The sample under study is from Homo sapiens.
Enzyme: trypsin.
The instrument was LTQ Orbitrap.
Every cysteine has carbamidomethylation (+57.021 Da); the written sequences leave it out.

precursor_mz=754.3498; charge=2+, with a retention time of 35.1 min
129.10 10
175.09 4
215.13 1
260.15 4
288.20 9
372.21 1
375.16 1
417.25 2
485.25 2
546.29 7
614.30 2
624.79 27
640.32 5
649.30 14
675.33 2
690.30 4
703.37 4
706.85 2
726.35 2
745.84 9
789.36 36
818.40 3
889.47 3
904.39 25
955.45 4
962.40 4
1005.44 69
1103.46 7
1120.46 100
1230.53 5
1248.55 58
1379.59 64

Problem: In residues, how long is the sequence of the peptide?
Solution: 12 residues.

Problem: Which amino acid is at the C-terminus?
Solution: Arginine (R).

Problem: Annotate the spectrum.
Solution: 288.20 y2; 417.25 y3; 546.29 y4; 675.33 y5; 789.36 y6; 904.39 y7; 1005.44 y8; 1120.46 y9; 1248.55 y10; 624.79 y10^2; 1379.59 y11; 690.30 y11^2; 962.40 b8; 1103.46 y9-NH3; 1230.53 y10-H2O; 485.25 b4-H2O; 745.84 prec-NH3^2

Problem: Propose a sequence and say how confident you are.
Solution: KMKDTDNEEEIR (99%)

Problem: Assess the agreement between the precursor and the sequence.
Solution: We calculate m/z 754.3565, so the error is -8.9 ppm.

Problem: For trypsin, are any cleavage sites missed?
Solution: 2 missed: after K1 and K3.